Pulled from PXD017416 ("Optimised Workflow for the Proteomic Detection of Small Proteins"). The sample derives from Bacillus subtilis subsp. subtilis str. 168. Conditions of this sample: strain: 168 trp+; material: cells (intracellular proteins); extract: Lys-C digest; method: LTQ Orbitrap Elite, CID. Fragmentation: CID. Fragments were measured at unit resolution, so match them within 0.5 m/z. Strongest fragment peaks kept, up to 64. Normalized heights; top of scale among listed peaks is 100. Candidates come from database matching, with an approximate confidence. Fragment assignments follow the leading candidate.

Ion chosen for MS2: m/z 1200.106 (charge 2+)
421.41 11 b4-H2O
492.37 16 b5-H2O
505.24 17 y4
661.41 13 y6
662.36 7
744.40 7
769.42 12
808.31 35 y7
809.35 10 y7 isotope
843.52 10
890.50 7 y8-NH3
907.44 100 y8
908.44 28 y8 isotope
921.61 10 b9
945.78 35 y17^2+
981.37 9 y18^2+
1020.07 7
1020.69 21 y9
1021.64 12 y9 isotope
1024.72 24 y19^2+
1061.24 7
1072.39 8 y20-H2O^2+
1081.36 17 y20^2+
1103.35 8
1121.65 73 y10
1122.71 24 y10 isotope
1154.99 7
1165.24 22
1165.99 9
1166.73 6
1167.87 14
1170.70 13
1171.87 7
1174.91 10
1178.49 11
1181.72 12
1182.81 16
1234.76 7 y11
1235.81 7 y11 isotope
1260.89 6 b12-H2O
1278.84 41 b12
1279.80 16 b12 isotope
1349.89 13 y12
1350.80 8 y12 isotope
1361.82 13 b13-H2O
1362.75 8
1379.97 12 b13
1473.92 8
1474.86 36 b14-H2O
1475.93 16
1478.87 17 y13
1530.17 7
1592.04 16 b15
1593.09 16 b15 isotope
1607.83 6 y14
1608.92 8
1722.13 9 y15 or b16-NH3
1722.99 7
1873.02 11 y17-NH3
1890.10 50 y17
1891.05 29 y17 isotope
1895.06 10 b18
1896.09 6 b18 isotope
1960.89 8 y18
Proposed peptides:
1. [Delta:H(2)C(2)]-VIISAPANEEDITIVM[Oxidation]GVNEDK - medium, 80%